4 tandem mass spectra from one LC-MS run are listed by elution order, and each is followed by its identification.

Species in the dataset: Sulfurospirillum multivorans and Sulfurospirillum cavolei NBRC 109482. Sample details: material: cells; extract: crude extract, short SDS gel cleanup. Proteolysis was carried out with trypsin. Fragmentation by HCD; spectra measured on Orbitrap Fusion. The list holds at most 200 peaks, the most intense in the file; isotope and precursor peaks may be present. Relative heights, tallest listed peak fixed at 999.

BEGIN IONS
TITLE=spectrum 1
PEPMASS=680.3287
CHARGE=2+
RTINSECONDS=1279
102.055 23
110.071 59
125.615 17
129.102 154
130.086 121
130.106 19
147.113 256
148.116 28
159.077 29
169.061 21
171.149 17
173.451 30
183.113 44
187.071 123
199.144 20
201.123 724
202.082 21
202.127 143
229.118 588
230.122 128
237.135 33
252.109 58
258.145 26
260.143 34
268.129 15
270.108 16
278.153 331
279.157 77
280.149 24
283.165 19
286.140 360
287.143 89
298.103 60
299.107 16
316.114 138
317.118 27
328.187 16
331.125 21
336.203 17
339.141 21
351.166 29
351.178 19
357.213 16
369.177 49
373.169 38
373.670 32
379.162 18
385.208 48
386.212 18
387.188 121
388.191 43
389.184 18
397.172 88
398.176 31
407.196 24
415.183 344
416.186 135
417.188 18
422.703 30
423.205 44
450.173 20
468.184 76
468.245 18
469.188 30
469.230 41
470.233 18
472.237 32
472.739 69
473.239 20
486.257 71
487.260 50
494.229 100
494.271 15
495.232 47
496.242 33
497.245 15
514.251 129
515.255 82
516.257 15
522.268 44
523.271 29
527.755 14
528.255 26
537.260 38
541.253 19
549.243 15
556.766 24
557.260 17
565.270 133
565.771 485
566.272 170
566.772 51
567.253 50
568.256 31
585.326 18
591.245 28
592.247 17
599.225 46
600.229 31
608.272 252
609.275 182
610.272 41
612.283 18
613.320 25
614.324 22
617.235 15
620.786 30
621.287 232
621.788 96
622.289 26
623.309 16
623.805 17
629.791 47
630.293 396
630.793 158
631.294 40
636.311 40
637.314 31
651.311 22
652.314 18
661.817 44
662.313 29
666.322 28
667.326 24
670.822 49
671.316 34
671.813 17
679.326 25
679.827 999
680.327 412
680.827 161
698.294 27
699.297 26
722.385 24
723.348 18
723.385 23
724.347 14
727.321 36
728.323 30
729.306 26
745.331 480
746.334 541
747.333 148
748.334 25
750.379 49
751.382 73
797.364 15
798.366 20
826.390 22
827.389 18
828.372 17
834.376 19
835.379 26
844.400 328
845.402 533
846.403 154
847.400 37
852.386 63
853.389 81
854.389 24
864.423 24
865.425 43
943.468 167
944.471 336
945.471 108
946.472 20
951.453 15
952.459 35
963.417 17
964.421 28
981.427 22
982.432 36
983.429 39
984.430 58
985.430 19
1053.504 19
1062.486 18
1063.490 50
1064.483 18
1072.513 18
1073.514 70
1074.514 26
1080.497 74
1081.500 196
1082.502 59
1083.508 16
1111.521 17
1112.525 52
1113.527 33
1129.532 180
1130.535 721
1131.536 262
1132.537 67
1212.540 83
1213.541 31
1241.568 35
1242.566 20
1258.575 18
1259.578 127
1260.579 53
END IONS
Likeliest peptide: VEGEVVHNSEMK via the M+2 peak [0.99]
Modifications: none
From protein: Hydrogenase-4 component F, membrane-subunit (hyfF, A0AA86AQ66)
Stretches of unproven order: none
Marked peaks: p^2 iso1 (679.83), a2 (201.12), y10 iso1 (1130.54), b2 (229.12), y6 iso1 (746.33), y7 iso1 (845.40), y10^2 iso1 (565.77), y6 (745.33), p^2 iso2 (680.33), y11^2 iso1 (630.29), b3 (286.14), b4 (415.18), y8 iso1 (944.47), y2 (278.15), y7 (844.40), y10 iso2 (1131.54), y1 (147.11), y5 (608.27), y11-18^2 iso1 (621.29), b10 iso1 (1081.50), y5 iso1 (609.28), y10 (1129.53), y10^2 iso2 (566.27), y8 (943.47), p^2 iso3 (680.83), y11^2 iso2 (630.79), y1-18 (129.10), y7 iso2 (846.40), y6 iso2 (747.33), a2 iso1 (202.13), int EGE (316.11), b4 iso1 (416.19), y10^2 (565.27), b5 (514.25), b2 iso1 (230.12), y11 iso1 (1259.58), int EG (187.07), y1-17 (130.09), a4 (387.19), y8 iso2 (945.47), y4 (494.23), y11-18^2 iso2 (621.79), b3 iso1 (287.14), b4-18 (397.17), b5 iso1 (515.26), y2 iso1 (279.16), int HNSE (468.18), b10 (1080.50), b7 iso1 (751.38), a5 (486.26), y9 iso1 (1073.51), y8^2 iso1 (472.74), y10 iso3 (1132.54), int EGE-18 (298.10), imm H (110.07), b10 iso2 (1082.50), int HN (252.11), y11 iso2 (1260.58), y10-18 iso1 (1112.53), y10^2 iso3 (566.77), b10-18 iso1 (1063.49), b7 (750.38), int GEVV (385.21), y4 iso1 (495.23), y11^2 (629.79), y7^2 iso1 (423.21), a4 iso1 (388.19), b8 iso1 (865.43), y5 iso2 (610.27), y11^2 iso3 (631.29), y6^2 (373.17), y7 iso3 (847.40), y6-18 (727.32), b9 iso1 (952.46), y2-18 (260.14), b5-18 (496.24), y10-18 iso2 (1113.53), int VH (237.14), y6^2 iso1 (373.67), y8^2 (472.24), b4-18 iso1 (398.18), y11-18^2 (620.79), int HNSE iso1 (469.19), y6-18 iso1 (728.32), y7^2 (422.70), int EG-28 (159.08), y1 iso1 (148.12), y5-17 (591.25), int EGE iso1 (317.12), a3 (258.15), y11-18^2 iso3 (622.29), y9-18^2 iso1 (528.26), y9 iso2 (1074.51), y6 iso3 (748.33), p^2 (679.33), b6 (613.32), y3 (407.20), b8 (864.42), a7 (722.39), a7 iso1 (723.39), imm E (102.06), y7-18 (826.39), b6 iso1 (614.32), int EG-18 (169.06), int NSE (331.13), int NS (202.08), int HNS (339.14), y8 iso3 (946.47), y8^2 iso2 (473.24), int VV (199.14), int VHN (351.18), y1-18 iso1 (130.11), y11 (1258.58), a6 (585.33), y3-18 (389.18), y7-18 iso1 (827.39), b10-18 (1062.49), y9 (1072.51), int GEVV iso1 (386.21), b4 iso2 (417.19), y10-18 (1111.52), y5-17 iso1 (592.25), int VVH (336.20), int VV-28 (171.15), int EVV (328.19), b10 iso3 (1083.51), int EGE-18 iso1 (299.11), b5-18 iso1 (497.25), b5 iso2 (516.26), b9 (951.45), b3-18 (268.13), y9-18^2 (527.76)

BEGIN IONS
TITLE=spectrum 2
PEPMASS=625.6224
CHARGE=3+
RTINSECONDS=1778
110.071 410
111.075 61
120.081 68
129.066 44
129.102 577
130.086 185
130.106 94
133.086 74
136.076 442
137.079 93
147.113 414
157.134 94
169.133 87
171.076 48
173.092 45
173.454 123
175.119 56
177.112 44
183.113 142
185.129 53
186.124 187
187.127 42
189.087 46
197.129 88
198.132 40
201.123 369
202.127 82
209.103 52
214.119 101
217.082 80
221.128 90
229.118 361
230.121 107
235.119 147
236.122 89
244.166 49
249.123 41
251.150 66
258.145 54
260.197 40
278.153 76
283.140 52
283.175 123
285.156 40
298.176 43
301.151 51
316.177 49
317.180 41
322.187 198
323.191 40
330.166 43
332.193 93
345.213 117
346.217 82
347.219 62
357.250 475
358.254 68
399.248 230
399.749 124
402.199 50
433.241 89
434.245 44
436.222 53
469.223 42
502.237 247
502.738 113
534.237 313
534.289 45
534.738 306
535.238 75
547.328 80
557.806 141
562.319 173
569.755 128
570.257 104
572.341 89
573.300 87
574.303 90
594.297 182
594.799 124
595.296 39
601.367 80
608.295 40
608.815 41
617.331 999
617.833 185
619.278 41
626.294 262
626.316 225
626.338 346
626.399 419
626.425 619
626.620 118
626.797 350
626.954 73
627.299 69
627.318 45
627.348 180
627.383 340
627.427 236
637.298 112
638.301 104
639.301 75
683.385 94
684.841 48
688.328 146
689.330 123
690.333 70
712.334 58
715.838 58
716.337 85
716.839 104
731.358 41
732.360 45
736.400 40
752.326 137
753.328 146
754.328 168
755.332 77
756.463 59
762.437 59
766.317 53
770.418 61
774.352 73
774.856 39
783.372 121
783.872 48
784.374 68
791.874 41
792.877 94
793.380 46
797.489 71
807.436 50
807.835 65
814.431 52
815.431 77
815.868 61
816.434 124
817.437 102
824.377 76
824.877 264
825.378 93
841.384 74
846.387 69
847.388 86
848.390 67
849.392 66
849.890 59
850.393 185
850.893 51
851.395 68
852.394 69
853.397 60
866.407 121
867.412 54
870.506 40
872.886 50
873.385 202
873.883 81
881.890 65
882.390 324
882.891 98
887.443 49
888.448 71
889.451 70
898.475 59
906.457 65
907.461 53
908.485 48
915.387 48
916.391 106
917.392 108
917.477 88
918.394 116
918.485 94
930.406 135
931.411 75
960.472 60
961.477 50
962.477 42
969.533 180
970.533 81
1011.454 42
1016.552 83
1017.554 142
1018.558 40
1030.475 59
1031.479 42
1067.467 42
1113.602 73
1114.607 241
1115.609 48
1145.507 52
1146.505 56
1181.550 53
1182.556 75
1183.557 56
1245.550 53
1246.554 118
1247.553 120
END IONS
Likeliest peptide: IDTDGKTDLYDGM[Oxidation]TGQK via the M+1 peak [0.90]
Modifications: oxidation on M13
From protein: DNA-directed RNA polymerase subunit beta (rpoB, A0AA86AJL6)
Stretches of unproven order: I1-D2, D4-T7, G12-M13, G15-Q16
Marked peaks: y1-18 (129.10), imm Y (136.08), y1 (147.11), a2 (201.12), b2 (229.12), y1-17 (130.09), y7 iso1 (753.33), y7-64 (688.33), y7 (752.33), y7-64 iso1 (689.33), y8 iso3 (918.39), y6 (637.30), y8 iso2 (917.39), b2 iso1 (230.12), y8 iso1 (916.39), y6 iso1 (638.30), y1-18 iso1 (130.11), imm Y iso1 (137.08), y3 (332.19), y6-64 iso1 (574.30), y4 (433.24), y6-64 (573.30), b8 iso1 (847.39), a2 iso1 (202.13), y6 iso2 (639.30), y7-64 iso2 (690.33), b8 (846.39), y8-64 iso1 (852.39), y8-64 (851.40), b8 iso2 (848.39), b8 iso3 (849.39), y8-64 iso2 (853.40), y2-17 (258.15), y8 (915.39), b7 iso1 (732.36), y4 iso1 (434.25), b3 (330.17), y9-17 (1011.45), b11^2 (619.28), b7 (731.36)

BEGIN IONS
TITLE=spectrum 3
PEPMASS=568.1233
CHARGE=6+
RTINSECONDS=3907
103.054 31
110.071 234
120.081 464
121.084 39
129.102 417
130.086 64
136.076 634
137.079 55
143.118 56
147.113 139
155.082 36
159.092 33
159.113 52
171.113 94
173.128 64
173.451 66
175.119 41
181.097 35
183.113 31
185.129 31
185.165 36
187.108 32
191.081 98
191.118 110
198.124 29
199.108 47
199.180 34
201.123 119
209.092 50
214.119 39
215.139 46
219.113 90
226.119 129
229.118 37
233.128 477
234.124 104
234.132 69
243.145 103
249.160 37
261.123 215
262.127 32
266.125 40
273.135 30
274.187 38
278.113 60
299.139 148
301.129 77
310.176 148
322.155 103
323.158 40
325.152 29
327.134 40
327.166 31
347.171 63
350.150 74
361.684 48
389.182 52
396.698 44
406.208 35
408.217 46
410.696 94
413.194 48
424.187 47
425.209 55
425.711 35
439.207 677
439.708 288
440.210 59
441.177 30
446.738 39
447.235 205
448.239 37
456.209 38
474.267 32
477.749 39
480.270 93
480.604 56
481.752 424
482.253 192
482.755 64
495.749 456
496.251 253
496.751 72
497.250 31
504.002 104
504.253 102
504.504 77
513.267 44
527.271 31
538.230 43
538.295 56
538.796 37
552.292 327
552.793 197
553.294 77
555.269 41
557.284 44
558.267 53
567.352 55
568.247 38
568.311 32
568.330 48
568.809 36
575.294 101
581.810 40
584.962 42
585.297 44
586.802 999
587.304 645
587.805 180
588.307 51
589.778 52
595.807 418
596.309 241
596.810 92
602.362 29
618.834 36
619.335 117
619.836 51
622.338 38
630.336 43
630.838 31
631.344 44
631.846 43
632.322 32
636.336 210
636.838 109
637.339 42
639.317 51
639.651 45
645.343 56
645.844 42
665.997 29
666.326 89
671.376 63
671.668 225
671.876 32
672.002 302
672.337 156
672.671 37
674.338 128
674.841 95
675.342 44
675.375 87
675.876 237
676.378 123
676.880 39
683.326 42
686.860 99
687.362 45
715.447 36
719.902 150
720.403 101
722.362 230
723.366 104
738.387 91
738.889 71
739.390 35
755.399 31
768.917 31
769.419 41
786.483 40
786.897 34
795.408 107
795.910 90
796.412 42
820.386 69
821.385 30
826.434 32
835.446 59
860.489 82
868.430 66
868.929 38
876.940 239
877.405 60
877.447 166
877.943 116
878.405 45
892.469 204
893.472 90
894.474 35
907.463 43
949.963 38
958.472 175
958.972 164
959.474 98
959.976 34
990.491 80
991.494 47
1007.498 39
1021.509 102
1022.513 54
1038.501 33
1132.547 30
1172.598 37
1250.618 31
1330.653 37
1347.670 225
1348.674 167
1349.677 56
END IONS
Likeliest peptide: FAQAHGAHGILSVTPYYNKPTQEGLFQHYK via the M+1 peak [0.99]
Modifications: none
Stretches of unproven order: F1-A2, A4-H5, G6-A7, T21-Q22
Marked peaks: b12-18^2 (586.80), b9^2 (439.21), b12-18^2 iso1 (587.30), imm Y (136.08), int PY-28 (233.13), imm F (120.08), b10^2 (495.75), b12^2 (595.81), y1-18 (129.10), b11^2 (552.29), y16^3 iso1 (672.00), b9^2 iso1 (439.71), b10^2 iso1 (496.25), b12^2 iso1 (596.31), y14^2 (876.94), imm H (110.07), y5 (722.36), y16^3 (671.67), y11 (1347.67), int PY (261.12), b13-18^2 (636.34), y3 (447.24), y7 (892.47), b11^2 iso1 (552.79), b12-18^2 iso2 (587.81), y15^2 (958.47), y11 iso1 (1348.67), y14^2 iso1 (877.45), y15^2 iso1 (958.97), y16^3 iso2 (672.34), int YY-28 (299.14), y2 (310.18), y1 (147.11), y11^2 (674.34), int LS (201.12), y14^2 iso2 (877.94), a2 (191.12), b13-18^2 iso1 (636.84), y13^2 (795.41), y5 iso1 (723.37), int NK (243.15), y8 (1021.51), y4 (575.29), b14-18^2 (686.86), y15^2 iso2 (959.47), y11^2 iso1 (674.84), b8^2 (410.70), int GI (171.11), b12^2 iso2 (596.81), y12^2 (738.39), b2 (219.11), y7 iso1 (893.47), y13^2 iso1 (795.91), int PYYNK (666.33), b10 (990.49), b11^2 iso2 (553.29), int HY (301.13), b10^2 iso2 (496.75), y12^2 iso1 (738.89), b8 (820.39), int PY-28 iso1 (234.13), y14-17^2 (868.43), y1-17 (130.09), int LS-28 (173.13), b3 (347.17), int YN (278.11), b9 (877.41), y6 (835.45), b9^2 iso2 (440.21), b13^2 (645.34), y11 iso2 (1349.68), int GI-28 (143.12), imm Y iso1 (137.08), y8 iso1 (1022.51), y4-17 (558.27), int SV-28 (159.11), y15^3 (639.32), b12-18^2 iso3 (588.31), y5^2 (361.68), int FQH (413.19), b10 iso1 (991.49), int TP (199.11), int PYY (424.19), b9 iso1 (878.41), y15^3 iso1 (639.65), b14-18^2 iso1 (687.36), y4-18 (557.28), y11^2 iso2 (675.34), y14^3 iso1 (585.30), int PYYN (538.23), b17^2 (907.46), y14^3 (584.96), y13^2 iso2 (796.41), b7 (683.33), b13-18^2 iso2 (637.34), b13^2 iso1 (645.84), b5 (555.27), int QH (266.13), int YY (327.13), imm F iso1 (121.08), y7^2 (446.74), y14-17^2 iso1 (868.93), y15-17^2 (949.96), int PTQE (456.21), y16^3 iso3 (672.67), y11-17 (1330.65), y3 iso1 (448.24), b12-18 (1172.60), int YNK (406.21), int TP-18 (181.10), y12^2 iso2 (739.39), y7 iso2 (894.47), y15^2 iso3 (959.98), y13-17^2 (786.90), int PY iso1 (262.13), int SV (187.11), b10^2 iso3 (497.25), y10 (1250.62), int PTQ (327.17), int LS-18 (183.11), a5 (527.27), int HY-28 (273.14), y9-17 (1132.55), int YYN (441.18), b8 iso1 (821.39)

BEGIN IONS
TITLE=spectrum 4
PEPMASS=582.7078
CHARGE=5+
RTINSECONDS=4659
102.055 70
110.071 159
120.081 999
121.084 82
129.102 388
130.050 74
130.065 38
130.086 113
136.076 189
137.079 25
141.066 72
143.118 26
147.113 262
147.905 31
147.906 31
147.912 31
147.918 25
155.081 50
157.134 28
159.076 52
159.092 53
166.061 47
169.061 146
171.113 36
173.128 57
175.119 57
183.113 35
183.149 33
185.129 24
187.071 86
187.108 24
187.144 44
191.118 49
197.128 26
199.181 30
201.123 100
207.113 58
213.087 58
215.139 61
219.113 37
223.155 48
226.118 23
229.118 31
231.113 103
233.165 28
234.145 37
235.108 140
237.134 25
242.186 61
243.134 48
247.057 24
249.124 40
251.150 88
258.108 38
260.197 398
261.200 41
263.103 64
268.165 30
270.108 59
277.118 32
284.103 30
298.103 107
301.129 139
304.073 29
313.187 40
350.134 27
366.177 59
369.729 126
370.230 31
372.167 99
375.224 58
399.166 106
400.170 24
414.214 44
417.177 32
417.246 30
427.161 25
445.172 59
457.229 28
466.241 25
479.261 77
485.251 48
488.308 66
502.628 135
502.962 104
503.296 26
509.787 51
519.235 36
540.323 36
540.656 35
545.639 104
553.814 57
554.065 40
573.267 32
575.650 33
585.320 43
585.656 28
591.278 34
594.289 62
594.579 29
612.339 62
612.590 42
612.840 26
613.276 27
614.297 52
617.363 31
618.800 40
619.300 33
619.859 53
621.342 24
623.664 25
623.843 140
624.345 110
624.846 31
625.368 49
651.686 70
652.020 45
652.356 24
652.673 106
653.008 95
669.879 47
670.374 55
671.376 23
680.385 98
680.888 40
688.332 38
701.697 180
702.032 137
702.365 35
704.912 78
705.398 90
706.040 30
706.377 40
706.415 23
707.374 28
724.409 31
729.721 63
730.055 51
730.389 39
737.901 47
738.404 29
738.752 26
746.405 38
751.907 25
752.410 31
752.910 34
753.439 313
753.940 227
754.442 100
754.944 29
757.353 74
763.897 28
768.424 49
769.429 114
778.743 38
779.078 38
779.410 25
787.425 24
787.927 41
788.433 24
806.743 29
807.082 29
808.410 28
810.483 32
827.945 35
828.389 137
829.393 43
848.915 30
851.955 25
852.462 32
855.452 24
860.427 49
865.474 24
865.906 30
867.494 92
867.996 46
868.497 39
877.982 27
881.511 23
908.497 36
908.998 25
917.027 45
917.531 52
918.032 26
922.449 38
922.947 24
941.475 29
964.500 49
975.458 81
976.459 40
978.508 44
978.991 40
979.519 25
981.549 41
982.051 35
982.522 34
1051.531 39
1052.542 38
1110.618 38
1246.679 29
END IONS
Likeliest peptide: EGEFAYHIEVDLPGIKKEDIHIDLK via the M+1 peak [0.99]
Modifications: none
From protein: Heat shock protein Hsp20 (SMUL_0547, A0AA86AL32)
Stretches of unproven order: E1-G2, E3-I8, G14-I15, E18-D19
Marked peaks: imm F (120.08), y2 (260.20), y1-18 (129.10), y13^2 (753.44), y1 (147.11), y13^2 iso1 (753.94), imm Y (136.08), imm H (110.07), b2-18 (169.06), int AY (235.11), int YH (301.13), y13^3 (502.63), y6^2 (369.73), y1-17 (130.09), b3-18 (298.10), y13^3 iso1 (502.96), int EV-28 (201.12), y13^2 iso2 (754.44), int AYH (372.17), y15^2 (867.49), int HI (251.15), b2 (187.07), imm F iso1 (121.08), y12^2 (704.91), int HIEV (479.26), a1 (102.06), y4 (488.31), y2-18 (242.19), int IE-28 (215.14), b4-18 (445.17), int DIH (366.18), int AY-28 (207.11), y3 (375.22), y10^2 (619.86), a2 (159.08), y16^2 iso1 (917.53), int PG (155.08), y5 (625.37), int FA-28 (191.12), int AYHI (485.25), int IE (243.13), int HI-28 (223.16), y15^2 iso1 (868.00), y16^2 (917.03), int YHI (414.21), y2 iso1 (261.20), y17^2 (981.55), int EF-28 (249.12), y5^2 (313.19), y15^2 iso2 (868.50), y9 (1110.62), int FA (219.11), y14^3 (540.32), int FAYH (519.24), int GI (171.11), y14^3 iso1 (540.66), y17^2 iso1 (982.05), y8 (982.52), int EF (277.12), int EV (229.12), y6^2 iso1 (370.23), int LPG (268.17), y13^2 iso3 (754.94), int IEVD (457.23), y13^3 iso2 (503.30), y16^2 iso2 (918.03), int GI-28 (143.12), imm Y iso1 (137.08)